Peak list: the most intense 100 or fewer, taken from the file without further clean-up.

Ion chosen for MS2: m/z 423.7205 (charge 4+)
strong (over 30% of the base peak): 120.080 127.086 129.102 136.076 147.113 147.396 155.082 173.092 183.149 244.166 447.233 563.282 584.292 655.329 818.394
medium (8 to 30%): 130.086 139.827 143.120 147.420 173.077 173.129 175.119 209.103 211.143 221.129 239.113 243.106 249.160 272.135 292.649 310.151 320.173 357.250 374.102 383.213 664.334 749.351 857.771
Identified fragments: 175.12 [y1 +R], 447.23 [y4 +SAN], 584.29 [y5 +H], 292.65 [y5^2], 655.33 [y6 +A], 818.39 [y7 +Y], 272.14 [y2-NH3], 320.17 [b3-H2O], 173.13 [a2], 310.15 [int. THA], 136.08 [imm Y]
Peptide: VTHATPGPIYAHSANR - 90%
Molecular formula: C74H114N24O22; Error: -0.6 ppm; Share of listed intensity explained: 37%; Bonds covered: 5 of 15; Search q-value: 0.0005; Source protein: Alkaline phosphatase (LOC113503650, A0A7E5WL55); Protein positions: 162-177; Measured neutral mass: 1690.853 Da

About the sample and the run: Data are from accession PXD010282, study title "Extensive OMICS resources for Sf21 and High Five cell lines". Species in the dataset: Spodoptera frugiperda and Trichoplusia ni. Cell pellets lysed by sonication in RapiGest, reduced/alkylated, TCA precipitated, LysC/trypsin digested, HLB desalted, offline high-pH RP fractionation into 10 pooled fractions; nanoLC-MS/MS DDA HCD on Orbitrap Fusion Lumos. The sample: strain: High Five; material: cells; extract: tryptic peptides, high pH reversed-phase prefractionated; method: MaxQuant Andromeda peak list, HCD FTMS. Digestion of the proteins employed trypsin. These are deconvoluted peaks, so an ion of higher charge, the precursor included, can appear at its 1+ m/z.